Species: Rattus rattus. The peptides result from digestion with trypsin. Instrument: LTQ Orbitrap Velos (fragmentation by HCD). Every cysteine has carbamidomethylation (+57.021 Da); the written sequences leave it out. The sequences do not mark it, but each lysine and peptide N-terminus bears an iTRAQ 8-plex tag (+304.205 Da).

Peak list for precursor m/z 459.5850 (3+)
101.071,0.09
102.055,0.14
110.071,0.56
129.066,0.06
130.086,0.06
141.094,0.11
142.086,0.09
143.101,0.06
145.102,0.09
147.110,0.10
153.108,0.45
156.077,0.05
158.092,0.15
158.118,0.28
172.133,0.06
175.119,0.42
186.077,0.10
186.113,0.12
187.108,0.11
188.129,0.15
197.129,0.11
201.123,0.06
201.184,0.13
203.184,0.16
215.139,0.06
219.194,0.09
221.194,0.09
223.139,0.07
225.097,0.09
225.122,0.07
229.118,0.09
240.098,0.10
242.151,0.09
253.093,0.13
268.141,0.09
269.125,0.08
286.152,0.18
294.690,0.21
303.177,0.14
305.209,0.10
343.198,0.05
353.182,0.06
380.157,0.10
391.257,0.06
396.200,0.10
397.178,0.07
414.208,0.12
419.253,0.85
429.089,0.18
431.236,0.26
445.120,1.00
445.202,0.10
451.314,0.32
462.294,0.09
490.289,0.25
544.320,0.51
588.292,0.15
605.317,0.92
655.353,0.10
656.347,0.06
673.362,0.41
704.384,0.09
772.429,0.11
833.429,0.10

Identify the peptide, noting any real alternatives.
NADVELQQR (99%)

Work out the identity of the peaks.
y1 = 175.119, y2 = 303.177, y3 = 431.236, y4 = 544.320, y5 = 673.362, y6 = 772.429, b1 = 419.253, b2 = 490.289, b3 = 605.317, b4 = 704.384, b5 = 833.429, y1-NH3 = 158.092, y2-NH3 = 286.152, y3-NH3 = 414.208, y5-H2O = 655.353, b3-NH3 = 588.292, a1 = 391.257, a2 = 462.294, int(VE-CO) = 201.123, int(VE) = 229.118, int(LQ) = 242.151, Imm-Q = 101.071, Imm-E = 102.055, cleaved tag = 305.209, y5-H2O isotope = 656.347

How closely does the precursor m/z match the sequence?
Expected m/z 459.5860; deviation -2.2 ppm.

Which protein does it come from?
AP-2 complex subunit alpha-2 (Ap2a2, P18484, Rattus norvegicus), residues 570 to 578; number of other genes with the same peptide: 1.

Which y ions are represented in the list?
y1, y2, y3, y4, y5 and y6.

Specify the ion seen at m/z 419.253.
The m/z 419.253 peak is b1, meaning the first residue (N), charge 1+.